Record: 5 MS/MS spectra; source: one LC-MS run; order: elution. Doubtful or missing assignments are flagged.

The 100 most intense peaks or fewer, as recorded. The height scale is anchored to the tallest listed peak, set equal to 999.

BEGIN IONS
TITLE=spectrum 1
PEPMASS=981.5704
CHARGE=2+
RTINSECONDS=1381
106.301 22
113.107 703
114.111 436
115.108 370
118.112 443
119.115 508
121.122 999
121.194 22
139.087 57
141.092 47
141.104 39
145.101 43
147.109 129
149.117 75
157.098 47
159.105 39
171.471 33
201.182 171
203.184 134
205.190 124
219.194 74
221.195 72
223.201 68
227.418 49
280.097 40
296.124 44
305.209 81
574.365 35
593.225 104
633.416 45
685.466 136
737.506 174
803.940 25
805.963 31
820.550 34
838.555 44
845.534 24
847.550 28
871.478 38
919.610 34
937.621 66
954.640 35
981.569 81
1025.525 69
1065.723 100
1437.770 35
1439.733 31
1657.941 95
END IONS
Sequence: [+304.2054]-K[+304.2054]TVK[+304.2054]PSEC[+71.0371]S (toss-up)
Interpreted peaks:
- reporter ion, 121.122
- reporter ion, 113.107
- reporter ion, 119.115
- reporter ion, 118.112
- reporter ion, 114.111
- reporter ion, 115.108
- b1, 737.506
- b4++, 685.466
- y5, 593.225
- intact tag, 305.209
- precursor++, 981.569
- y6, 1025.525
- b3, 937.621
- b2, 838.555
- y2, 280.097
- b3-H2O, 919.610
- b2-H2O, 820.550

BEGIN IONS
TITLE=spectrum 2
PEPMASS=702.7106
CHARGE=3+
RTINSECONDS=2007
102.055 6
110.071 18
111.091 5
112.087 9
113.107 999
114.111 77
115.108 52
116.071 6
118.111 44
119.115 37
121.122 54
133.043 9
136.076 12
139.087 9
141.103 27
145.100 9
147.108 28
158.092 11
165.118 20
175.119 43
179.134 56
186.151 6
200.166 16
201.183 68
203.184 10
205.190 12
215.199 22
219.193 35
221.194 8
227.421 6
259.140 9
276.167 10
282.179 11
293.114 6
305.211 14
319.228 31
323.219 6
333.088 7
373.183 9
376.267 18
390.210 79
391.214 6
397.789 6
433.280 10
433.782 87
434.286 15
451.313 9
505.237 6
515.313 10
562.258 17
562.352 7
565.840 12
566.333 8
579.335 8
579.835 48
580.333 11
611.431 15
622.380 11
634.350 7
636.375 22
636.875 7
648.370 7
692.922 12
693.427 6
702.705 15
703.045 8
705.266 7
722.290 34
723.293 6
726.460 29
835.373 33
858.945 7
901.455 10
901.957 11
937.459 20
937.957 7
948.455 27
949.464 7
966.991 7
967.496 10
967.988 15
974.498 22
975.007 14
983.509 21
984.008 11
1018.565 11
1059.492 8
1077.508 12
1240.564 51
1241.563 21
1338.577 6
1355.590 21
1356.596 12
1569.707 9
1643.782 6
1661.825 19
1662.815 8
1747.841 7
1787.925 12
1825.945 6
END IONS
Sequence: no confident match

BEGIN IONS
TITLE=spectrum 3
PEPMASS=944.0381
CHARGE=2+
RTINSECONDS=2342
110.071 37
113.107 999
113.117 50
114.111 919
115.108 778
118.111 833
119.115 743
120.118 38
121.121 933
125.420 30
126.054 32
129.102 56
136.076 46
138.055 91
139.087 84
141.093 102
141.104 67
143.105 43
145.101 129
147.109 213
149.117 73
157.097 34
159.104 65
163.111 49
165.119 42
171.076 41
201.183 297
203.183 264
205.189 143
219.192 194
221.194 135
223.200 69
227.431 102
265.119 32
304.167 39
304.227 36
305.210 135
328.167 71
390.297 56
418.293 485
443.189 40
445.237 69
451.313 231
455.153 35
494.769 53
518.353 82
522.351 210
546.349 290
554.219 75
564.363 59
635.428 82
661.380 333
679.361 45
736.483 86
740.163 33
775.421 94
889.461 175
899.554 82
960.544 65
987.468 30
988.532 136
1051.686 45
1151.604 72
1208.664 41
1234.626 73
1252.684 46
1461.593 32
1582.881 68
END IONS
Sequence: [+304.2054]-LQN[+0.9840]NNVYTIAK[+304.2054] (near certain)
PTMs: an iTRAQ 8-plex tag on the N-terminus, deamidation on N3 and an iTRAQ 8-plex tag on K11
Interpreted peaks:
- reporter ion, 113.107
- reporter ion, 121.121
- reporter ion, 114.111
- reporter ion, 118.111
- reporter ion, 115.108
- reporter ion, 119.115
- b1, 418.293
- b3, 661.380
- b2, 546.349
- y1, 451.313
- y2, 522.351
- b5, 889.461
- b6, 988.532
- intact tag, 305.210
- b4, 775.421
- y4, 736.483
- y3, 635.428
- a2, 518.353
- y5, 899.554
- b8-H2O, 1234.626
- b7, 1151.604
- a1, 390.297
- reporter ion, 113.117
- Y immonium, 136.076
- y8-H2O, 1208.664
- internal-N[+0.9840]NNV, 443.189
- reporter ion, 120.118
- internal-YT, 265.119

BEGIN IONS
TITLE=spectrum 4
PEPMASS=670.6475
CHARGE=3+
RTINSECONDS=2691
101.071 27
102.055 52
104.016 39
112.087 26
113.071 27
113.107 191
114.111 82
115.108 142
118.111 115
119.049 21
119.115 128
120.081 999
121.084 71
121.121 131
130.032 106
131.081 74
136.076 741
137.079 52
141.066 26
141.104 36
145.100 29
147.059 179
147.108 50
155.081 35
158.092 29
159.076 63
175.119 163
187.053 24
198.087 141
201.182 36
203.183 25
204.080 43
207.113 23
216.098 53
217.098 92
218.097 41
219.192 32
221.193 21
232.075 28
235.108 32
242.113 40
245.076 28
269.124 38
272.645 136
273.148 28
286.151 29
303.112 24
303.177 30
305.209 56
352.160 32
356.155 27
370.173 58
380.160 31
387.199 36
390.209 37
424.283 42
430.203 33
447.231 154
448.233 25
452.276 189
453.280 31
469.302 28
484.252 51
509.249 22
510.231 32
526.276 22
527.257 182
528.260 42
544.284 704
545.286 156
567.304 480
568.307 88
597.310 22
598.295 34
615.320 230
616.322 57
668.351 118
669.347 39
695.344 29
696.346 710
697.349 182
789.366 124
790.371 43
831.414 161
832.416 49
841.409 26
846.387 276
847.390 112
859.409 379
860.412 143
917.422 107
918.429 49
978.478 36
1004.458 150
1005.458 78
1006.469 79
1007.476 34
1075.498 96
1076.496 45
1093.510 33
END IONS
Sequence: [+304.2054]-FDEYFSAGC[+71.0371]APGSQR (very likely)
PTMs: an iTRAQ 8-plex tag on the N-terminus and propionamide on C9
Interpreted peaks:
- Y immonium, 136.076
- b3, 696.346
- y5, 544.284
- b2, 567.304
- b4, 859.409
- y8, 846.387
- y6, 615.320
- reporter ion, 113.107
- b1, 452.276
- y5-NH3, 527.257
- b3 iso1, 697.349
- y1, 175.119
- a4, 831.414
- y5 iso1, 545.286
- y4, 447.231
- y10, 1004.458
- b4 iso1, 860.412
- reporter ion, 115.108
- internal-SQ-H2O, 198.087
- y5++, 272.645
- reporter ion, 121.121
- reporter ion, 119.115
- y7, 789.366
- a3, 668.351
- reporter ion, 118.111
- y8 iso1, 847.390
- y9, 917.422
- b6-H2O, 1075.498
- internal-FS-H2O, 217.098
- b2 iso1, 568.307
- reporter ion, 114.111
- y10 iso2, 1006.469
- y10 iso1, 1005.458
- internal-SA-CO, 131.081
- internal-SA, 159.076
- internal-PGSQ, 370.173
- y6 iso1, 616.322
- internal-SQ, 216.098
- Y immonium iso1, 137.079
- E immonium, 102.055
- a4 iso1, 832.416
- y9 iso1, 918.429
- b6-H2O iso1, 1076.496
- y7 iso1, 790.371
- internal-GC[+71.0371]-CO, 204.080
- y5-NH3 iso1, 528.260
- a1, 424.283
- internal-PGS, 242.113
- y3, 390.209
- internal-PG, 155.081
- y6-NH3, 598.295
- y10 iso3, 1007.476
- y4-NH3, 430.203
- b6, 1093.510
- internal-FS, 235.108
- b1 iso1, 453.280
- y2, 303.177
- y1-NH3, 158.092
- y2-NH3, 286.151
- y5++ iso1, 273.148
- internal-DE, 245.076
- internal-GC[+71.0371], 232.075
- Q immonium, 101.071
- b4-H2O, 841.409
- internal-SA-H2O, 141.066
- R-NH3 immonium, 112.087
- y4 iso1, 448.233
- internal-AGC[+71.0371], 303.112
- internal-FS-CO, 207.113
- y5-H2O, 526.276
- y6-H2O, 597.310

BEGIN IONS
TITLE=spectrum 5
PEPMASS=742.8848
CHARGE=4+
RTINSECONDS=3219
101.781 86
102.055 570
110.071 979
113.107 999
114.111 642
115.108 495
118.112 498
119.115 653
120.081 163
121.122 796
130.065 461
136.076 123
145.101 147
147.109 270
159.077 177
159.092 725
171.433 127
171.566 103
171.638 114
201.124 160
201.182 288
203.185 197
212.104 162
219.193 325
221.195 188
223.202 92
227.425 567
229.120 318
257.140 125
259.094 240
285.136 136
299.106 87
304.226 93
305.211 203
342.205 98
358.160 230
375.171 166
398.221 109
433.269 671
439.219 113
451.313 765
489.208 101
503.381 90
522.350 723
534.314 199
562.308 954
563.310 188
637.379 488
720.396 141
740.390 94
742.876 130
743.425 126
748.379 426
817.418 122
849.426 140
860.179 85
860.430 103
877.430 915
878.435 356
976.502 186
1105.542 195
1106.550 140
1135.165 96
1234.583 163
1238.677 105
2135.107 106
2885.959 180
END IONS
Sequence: [+304.2054]-QEWEVEEVLFHPNYNLN[+0.9840]AK[+304.2054] (very likely)
PTMs: an iTRAQ 8-plex tag on the N-terminus, deamidation on N17 and an iTRAQ 8-plex tag on K19
Interpreted peaks:
- reporter ion, 113.107
- H immonium, 110.071
- b2, 562.308
- b4, 877.430
- reporter ion, 121.122
- y1, 451.313
- W immonium, 159.092
- y2, 522.350
- b1, 433.269
- reporter ion, 119.115
- reporter ion, 114.111
- E immonium, 102.055
- reporter ion, 118.112
- reporter ion, 115.108
- y3, 637.379
- b3, 748.379
- b4 iso1, 878.435
- internal-EVE, 358.160
- intact tag, 305.211
- a2, 534.314
- b6, 1105.542
- b2 iso1, 563.310
- b5, 976.502
- b7, 1234.583
- internal-PN, 212.104
- a3, 720.396
- b6 iso1, 1106.550
- Y immonium, 136.076
- y8, 1238.677
- internal-PNYN, 489.208

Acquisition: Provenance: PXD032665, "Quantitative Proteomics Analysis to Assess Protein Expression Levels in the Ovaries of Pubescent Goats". Taxonomy: Capra hircus. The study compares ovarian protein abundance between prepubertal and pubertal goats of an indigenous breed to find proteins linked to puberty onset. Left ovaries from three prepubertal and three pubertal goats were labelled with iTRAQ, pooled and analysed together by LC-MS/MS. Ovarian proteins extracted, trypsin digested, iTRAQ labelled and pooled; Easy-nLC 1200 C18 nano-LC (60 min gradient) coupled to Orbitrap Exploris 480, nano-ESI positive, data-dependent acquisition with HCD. Sample conditions: strain: Anhui white goat; material: ovary; itraq mix: prepubertal and pubertal ovaries. Proteins were digested with trypsin.